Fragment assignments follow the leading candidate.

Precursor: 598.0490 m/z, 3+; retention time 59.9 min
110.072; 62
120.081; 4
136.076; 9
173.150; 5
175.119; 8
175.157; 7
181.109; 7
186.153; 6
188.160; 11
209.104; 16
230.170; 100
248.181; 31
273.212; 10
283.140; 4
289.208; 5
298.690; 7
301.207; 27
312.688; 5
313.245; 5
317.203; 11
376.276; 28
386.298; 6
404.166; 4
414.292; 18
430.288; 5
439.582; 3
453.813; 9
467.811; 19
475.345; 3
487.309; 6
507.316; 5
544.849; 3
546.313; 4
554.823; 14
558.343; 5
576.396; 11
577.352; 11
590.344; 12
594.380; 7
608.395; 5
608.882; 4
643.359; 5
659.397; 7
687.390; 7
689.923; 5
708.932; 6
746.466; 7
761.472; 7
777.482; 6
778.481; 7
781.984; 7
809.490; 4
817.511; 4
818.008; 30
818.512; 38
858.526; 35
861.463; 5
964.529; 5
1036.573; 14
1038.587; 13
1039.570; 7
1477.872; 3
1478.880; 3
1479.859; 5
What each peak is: 376.276: y1, 475.345: y2, 576.396: y3, 761.472: y5, 858.526: y6, 608.395: y7(2+), 689.923: y8(2+), 746.466: y9(2+), 301.207: b1, 414.292: b2, 577.352: b3, 467.811: b4(2+), 544.849: b6(2+), 608.882: b7(2+), 659.397: b8(2+), 708.932: b9(2+), 273.212: a1, 386.298: a2, 283.140: internal-PGQ, 136.076: Y immonium, 230.170: whole tag
Proposed peptide: (tmt)-AIYK(tmt)PGQTVK(tmt) - near certain, 99%
Modifications: a TMT 6/10/11-plex tag on the N-terminus, a TMT 6/10/11-plex tag on K4 and a TMT 6/10/11-plex tag on K10; Elemental formula: C75[13C]12H145N16[15N]3O20; Theoretical neutral mass: 1791.1227 Da; Error: +1.4 ppm; Matched intensity: 43%; Bond coverage: 9 of 9; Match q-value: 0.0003; Observed mass: 1791.125 Da; Order not shown by the fragments: none

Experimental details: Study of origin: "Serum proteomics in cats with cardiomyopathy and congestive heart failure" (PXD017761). The sample under study is from Felis catus. Conditions of this sample: material: serum. Protease: trypsin. The data come from Q Exactive.